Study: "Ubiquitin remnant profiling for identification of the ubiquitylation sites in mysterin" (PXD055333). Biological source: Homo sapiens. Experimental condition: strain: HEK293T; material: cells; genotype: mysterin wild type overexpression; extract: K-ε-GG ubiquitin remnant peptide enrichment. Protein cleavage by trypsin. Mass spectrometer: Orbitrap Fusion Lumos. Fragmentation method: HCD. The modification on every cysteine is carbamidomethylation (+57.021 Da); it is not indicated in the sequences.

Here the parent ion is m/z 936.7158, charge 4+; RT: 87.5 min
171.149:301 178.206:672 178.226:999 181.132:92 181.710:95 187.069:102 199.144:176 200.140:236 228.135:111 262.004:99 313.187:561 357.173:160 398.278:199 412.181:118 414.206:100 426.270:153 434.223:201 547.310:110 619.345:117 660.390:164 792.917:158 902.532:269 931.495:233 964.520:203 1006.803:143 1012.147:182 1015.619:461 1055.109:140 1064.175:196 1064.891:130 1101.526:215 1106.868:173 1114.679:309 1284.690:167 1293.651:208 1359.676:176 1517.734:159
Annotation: 313.19 b3; 1015.62 y8; 1114.68 y9; 171.15 a2; 902.53 y7; 1293.65 y22²⁺; 434.22 y4; 398.28 a4; 199.14 b2; 1106.87 y29³⁺; 660.39 y6; 426.27 b4; 547.31 y5; 181.13 b2-H2O
Leading candidate: VVNIEGVDSNMCCGTHVSNLSDLQVIK[GG]ILGTEK (confidence 90%)
Modifications: a diglycine remnant of ubiquitin on K27 | Precursor mass error: +0.3 ppm | Bonds covered: 10 of 32 | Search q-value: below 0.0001 | Species: Homo sapiens | Precursor neutral mass: 3742.834 Da